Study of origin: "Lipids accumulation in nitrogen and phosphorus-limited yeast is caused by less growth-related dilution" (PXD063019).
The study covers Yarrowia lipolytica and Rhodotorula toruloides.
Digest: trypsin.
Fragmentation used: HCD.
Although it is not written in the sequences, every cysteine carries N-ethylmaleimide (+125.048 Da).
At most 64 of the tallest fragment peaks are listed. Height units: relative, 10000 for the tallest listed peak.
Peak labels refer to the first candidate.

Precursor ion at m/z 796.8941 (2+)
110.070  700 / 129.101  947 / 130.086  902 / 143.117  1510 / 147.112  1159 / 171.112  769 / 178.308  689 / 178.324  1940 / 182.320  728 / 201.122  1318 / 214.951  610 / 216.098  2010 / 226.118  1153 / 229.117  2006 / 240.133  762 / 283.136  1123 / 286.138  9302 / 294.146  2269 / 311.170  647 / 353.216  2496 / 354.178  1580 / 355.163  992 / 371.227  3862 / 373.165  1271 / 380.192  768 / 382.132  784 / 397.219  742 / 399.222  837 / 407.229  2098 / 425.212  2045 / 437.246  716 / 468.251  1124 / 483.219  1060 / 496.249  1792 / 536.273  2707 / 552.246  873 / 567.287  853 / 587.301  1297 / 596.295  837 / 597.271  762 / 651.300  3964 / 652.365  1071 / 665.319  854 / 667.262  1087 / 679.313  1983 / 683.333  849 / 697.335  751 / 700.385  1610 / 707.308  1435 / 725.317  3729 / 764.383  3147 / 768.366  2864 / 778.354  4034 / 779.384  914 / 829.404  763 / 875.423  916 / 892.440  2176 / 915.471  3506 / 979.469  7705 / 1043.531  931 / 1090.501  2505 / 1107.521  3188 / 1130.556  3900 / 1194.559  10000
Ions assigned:
m/z 129.101: y_1-H2O
m/z 130.086: y_1-NH3
m/z 143.117: int GL-CO
m/z 147.112: y_1
m/z 171.112: int GL
m/z 201.122: a_2
m/z 216.098: int SQ
m/z 229.117: b_2
m/z 286.138: b_3
m/z 294.146: y_2
m/z 371.227: a_4
m/z 399.222: b_4
m/z 407.229: y_3
m/z 536.273: y_4
m/z 587.301: y_5-CH4SO
m/z 596.295: b_6-H2O
m/z 651.300: y_5
m/z 683.333: b_7-H2O
m/z 700.385: y_6-CH4SO
m/z 764.383: y_6
m/z 829.404: b_8
m/z 875.423: y_7-NH3
m/z 892.440: y_7
m/z 915.471: y_8-CH4SO
m/z 979.469: y_8
m/z 1043.531: y_9-CH4SO
m/z 1090.501: y_9-NH3
m/z 1107.521: y_9
m/z 1130.556: y_10-CH4SO
m/z 1194.559: y_10
Rank 1: LDGLSQSQIDELM[Oxidation]K, 99%
Molecular formula: C66H113N17O26S | Monoisotopic mass: 1591.7763 Da | Precursor error: -1.7 ppm | Matched intensity: 64% | Bonds covered: 12 of 13 | Precursor neutral mass: 1591.774 Da